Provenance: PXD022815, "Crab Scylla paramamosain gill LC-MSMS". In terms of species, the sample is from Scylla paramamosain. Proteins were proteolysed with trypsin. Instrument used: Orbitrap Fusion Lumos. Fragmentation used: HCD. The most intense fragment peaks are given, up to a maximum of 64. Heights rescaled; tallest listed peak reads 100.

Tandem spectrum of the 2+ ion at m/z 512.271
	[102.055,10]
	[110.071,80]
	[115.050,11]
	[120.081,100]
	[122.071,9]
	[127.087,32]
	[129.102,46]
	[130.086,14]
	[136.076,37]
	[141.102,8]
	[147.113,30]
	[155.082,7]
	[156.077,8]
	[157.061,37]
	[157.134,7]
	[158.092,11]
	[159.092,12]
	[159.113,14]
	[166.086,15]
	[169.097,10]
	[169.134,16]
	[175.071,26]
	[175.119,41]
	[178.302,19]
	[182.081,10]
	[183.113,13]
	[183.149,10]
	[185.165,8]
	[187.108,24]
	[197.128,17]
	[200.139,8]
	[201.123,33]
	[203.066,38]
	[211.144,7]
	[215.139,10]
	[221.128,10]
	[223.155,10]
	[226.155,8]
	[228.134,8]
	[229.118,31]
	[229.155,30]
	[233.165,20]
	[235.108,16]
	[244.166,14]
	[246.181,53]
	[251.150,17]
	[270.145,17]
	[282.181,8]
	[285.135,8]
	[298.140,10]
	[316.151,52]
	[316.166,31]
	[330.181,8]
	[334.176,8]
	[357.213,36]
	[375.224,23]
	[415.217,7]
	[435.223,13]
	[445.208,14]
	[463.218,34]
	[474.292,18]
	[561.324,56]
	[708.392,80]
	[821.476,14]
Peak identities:
| m/z | ion |
|---|---|
| 147.113 | y1 |
| 246.181 | y2 |
| 375.224 | y3 |
| 474.292 | y4 |
| 561.324 | y5 |
| 708.392 | y6 |
| 821.476 | y7 |
| 203.066 | b2 |
| 316.151 | b3 |
| 463.218 | b4 |
| 129.102 | y1-H2O |
| 130.086 | y1-NH3 |
| 229.155 | y2-NH3 |
| 357.213 | y3-H2O |
| 298.140 | b3-H2O |
| 445.208 | b4-H2O |
| 175.071 | a2 |
| 435.223 | a4 |
| 159.113 | SV-CO internal |
| 169.097 | SV-H2O internal |
| 187.108 | SV internal |
| 201.123 | DI-CO internal |
| 229.118 | DI internal |
| 235.108 | FS internal |
| 316.166 | FSV-H2O internal |
| 334.176 | FSV internal |
| 415.217 | SVEV internal |
| 102.055 | Imm-E |
| 120.081 | Imm-F |
Assignment: SDIFSVEVK (very high, 99%)
PTMs: none
Formula: C46H74N10O16
Intensity explained: 61%
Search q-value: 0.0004
From protein: L-serine deaminase (O3P69_003693, A0AAW0UG80)
Position in protein: 347-355
Species: Scylla paramamosain
Residues whose order the peaks leave open: S1-D2